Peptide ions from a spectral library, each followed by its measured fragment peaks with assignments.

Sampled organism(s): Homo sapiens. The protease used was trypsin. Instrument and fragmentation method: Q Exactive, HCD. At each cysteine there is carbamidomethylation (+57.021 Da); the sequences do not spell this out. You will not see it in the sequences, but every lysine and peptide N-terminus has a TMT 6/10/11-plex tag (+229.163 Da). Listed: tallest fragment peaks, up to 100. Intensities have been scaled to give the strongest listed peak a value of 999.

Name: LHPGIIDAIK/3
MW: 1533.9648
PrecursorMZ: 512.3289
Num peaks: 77
120.081 133
136.076 38
143.118 15
155.081 196 internal-PG
173.150 15
175.119 65
175.156 14
176.159 15
183.113 13
185.128 10 internal-AI
188.159 31
199.108 14
199.180 19 internal-II-CO
201.123 31 internal-ID-CO
226.662 40
227.175 12 internal-II
229.118 52 internal-ID
230.170 400 cleaved tag
235.119 13 internal-HP
240.158 12
240.170 134
240.660 86 b2(2+)
247.196 33
248.180 167
268.165 113 internal-PGI
287.191 40
289.186 101 b3(2+)
289.202 12
292.140 11 internal-HPG
300.155 16 internal-IDA
301.207 37
303.699 32
310.667 11
315.259 106 a1
317.697 564 b4(2+)
343.254 362 b1
344.212 12
353.254 12
355.198 11
360.241 330
365.238 13 b5-H2O(2+)
369.564 11
372.280 45
374.238 74 b5(2+)
376.275 567 y1
381.249 13 internal-PGII
400.230 46
400.274 52
433.297 12
436.323 16
452.318 178 a2
473.329 18
479.310 33
480.312 999 b2
480.349 11
488.294 67 b7(2+)
489.359 248 y2
496.277 39 internal-PGIID
501.278 16
501.322 36
524.313 12
529.317 95
530.274 16
542.304 16
560.396 319 y3
591.366 11
604.386 13
606.392 11 a4
634.387 179 b4
638.336 13
675.423 321 y4
689.862 10
719.477 78 a5
747.469 56 b5
788.506 132 y5
848.474 12
1227.830 13
Probability: 99%

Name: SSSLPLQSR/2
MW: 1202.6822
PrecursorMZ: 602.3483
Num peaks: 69
120.081 29
133.043 24
136.076 55
140.070 19
158.092 52 y1-NH3
173.149 35
175.119 354 y1
176.160 60
183.149 59
186.153 38
188.160 53
188.846 18
198.087 21
211.145 43
212.103 23
219.148 29
227.124 21
230.170 999 cleaved tag
247.177 25
247.196 20
248.181 587
255.141 25
262.151 42 y2
280.164 21
289.207 102 a1
293.185 31
315.260 53
317.202 105 b1
339.202 135 internal-PLQ
343.254 139
351.204 46
355.801 26
356.158 32
358.229 37
359.212 33
376.275 210
404.235 28 b2
430.286 100
433.297 28
449.236 27
463.270 38 a3
471.773 26
491.267 329 b3
505.284 31
516.273 31
540.314 36
546.305 33
562.321 32
576.355 152 a4
583.320 111 y5-NH3
586.341 54 b4-H2O
593.343 112 precursor-H2O(2+)
600.348 200 y5
604.350 619 b4
713.429 36 y6
800.460 59 y7
814.486 194 b6
887.491 139 y8
960.433 32
974.529 143
1007.909 37
1031.553 92
1044.625 32
1045.556 338
1048.571 165
1049.568 393
1062.813 34
1155.215 31
1195.643 31
Probability: 99%

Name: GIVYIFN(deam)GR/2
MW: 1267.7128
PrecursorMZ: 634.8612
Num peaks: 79
120.081 191 imm F
133.043 10
136.076 84 imm Y
143.118 29
158.092 99 y1-NH3
159.091 19
172.108 23
173.092 25
173.149 17
175.119 181 y1
176.159 18
186.153 24
188.160 43
198.088 28
201.124 11
215.114 100 y2-NH3
230.170 356 cleaved tag
232.140 999 y2
247.196 11
248.181 130
249.160 24
258.120 28
259.197 39 a1
269.161 31
272.192 24
287.192 165 b1
301.162 44
302.146 18
312.131 19
315.258 16
322.188 10
329.156 34 y3-H2O
330.141 88 y3-NH3
343.254 22
347.167 146 y3
361.210 19
365.239 23
372.281 165 a2
376.276 103
400.276 293 b2
430.287 18
433.297 27
434.204 10
456.339 18
460.279 18
471.315 14
471.350 47 a3
473.327 11
477.209 41 y4-NH3
489.360 23
494.236 28 y4
499.311 10
499.344 349 b3
540.834 20
591.320 30
609.848 18
640.893 25
654.890 59
661.409 11
662.408 383 b4
674.359 19
692.369 50
704.418 10
704.929 14
747.498 35 a5
770.385 19 y6
773.426 20
775.492 150 b5
791.436 24
869.452 26 y7
876.419 14
922.557 32 b6
940.566 15
1037.588 98 b7
1039.556 23
1110.589 33
1111.592 76
1113.607 42
1114.602 54
Probability: 99%